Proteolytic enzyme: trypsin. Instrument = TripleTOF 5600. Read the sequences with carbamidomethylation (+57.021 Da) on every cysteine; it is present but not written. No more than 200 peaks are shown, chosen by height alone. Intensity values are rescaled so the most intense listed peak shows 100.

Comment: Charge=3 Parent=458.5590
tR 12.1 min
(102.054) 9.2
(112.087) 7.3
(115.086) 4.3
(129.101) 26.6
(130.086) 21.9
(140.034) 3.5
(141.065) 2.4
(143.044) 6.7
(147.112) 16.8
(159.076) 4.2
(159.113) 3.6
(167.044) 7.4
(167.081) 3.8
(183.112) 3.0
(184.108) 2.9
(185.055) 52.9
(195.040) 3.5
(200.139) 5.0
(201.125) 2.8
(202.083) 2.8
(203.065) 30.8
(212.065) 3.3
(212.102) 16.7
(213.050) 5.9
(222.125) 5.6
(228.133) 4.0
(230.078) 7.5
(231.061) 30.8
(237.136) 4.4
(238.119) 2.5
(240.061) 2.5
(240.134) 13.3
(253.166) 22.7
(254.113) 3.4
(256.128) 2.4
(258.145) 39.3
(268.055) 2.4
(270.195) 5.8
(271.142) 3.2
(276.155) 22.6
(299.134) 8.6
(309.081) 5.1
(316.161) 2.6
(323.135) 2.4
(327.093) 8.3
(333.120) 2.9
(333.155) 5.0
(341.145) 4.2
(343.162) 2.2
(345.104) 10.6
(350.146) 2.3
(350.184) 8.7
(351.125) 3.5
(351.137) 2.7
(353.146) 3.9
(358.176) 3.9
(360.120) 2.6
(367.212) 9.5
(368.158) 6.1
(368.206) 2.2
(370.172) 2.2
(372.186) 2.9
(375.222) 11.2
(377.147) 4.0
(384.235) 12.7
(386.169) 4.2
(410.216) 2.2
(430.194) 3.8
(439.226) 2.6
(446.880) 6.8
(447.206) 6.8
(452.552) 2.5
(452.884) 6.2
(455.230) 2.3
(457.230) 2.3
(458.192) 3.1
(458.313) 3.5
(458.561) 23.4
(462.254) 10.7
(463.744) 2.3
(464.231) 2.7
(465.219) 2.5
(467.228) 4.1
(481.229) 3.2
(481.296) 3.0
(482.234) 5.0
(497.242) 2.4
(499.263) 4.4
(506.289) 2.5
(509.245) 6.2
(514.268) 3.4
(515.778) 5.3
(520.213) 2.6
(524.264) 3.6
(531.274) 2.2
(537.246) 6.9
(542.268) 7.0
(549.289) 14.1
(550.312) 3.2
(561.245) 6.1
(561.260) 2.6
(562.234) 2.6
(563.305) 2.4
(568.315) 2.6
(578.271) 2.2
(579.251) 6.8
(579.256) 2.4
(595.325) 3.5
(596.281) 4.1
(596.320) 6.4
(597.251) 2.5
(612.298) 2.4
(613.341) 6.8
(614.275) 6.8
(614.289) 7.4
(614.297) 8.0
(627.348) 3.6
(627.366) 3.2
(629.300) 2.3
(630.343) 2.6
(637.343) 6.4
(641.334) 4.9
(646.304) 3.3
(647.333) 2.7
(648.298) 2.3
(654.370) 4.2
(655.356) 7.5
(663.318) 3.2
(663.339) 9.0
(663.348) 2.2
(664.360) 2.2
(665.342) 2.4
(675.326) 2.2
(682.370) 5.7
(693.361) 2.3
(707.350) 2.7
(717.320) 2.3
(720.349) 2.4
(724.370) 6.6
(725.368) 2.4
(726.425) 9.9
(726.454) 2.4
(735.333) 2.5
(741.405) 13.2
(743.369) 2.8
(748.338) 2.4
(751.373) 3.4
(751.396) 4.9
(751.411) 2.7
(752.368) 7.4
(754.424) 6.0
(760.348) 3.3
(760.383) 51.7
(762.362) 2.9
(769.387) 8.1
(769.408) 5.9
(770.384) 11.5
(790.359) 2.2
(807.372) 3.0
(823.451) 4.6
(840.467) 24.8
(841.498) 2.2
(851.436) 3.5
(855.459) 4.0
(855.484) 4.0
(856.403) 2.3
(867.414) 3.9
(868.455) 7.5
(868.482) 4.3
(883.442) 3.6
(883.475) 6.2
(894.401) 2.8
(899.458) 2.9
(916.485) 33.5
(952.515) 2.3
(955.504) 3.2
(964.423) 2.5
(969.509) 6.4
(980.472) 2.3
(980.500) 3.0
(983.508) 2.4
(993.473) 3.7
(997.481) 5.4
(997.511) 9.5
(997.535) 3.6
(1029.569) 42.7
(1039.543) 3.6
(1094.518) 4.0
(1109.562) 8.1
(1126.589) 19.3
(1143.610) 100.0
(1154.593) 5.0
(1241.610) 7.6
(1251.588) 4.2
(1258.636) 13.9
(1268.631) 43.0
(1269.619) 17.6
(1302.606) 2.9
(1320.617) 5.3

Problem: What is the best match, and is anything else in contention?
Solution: DDNLRPNSSVEK (almost certain, 99%)

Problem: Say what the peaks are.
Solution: 147.11 y1, 276.16 y2, 375.22 y3, 462.25 y4, 549.29 y5, 760.38 y7, 916.49 y8, 1029.57 y9, 1143.61 y10, 1258.64 y11, 231.06 b2, 345.10 b3, 614.29 b5, 129.10 y1-H2O, 130.09 y1-NH3, 258.15 y2-H2O, 531.27 y5-H2O, 646.30 y6-NH3, 899.46 y8-NH3, 1126.59 y10-NH3, 563.31 y10-H2O++, 1241.61 y11-NH3, 213.05 b2-H2O, 327.09 b3-H2O, 596.28 b5-H2O, 299.13 b5-NH3++, 807.37 b7-H2O, 894.40 b8-H2O, 203.07 a2, 452.55 parent-H2O+++, 452.88 parent-NH3+++, 458.56 parent+++, 184.11 internal-PN-CO, 200.14 internal-NL-CO, 202.08 internal-NS, 212.10 internal-PN, 228.13 internal-NL, 230.08 internal-DN, 343.16 internal-DNL, 368.21 internal-RPN, 384.24 internal-NLR, 386.17 internal-PNSS, 499.26 internal-DNLR, 614.28 internal-PNSSVE, 102.05 imm E, 112.09 imm R-NH3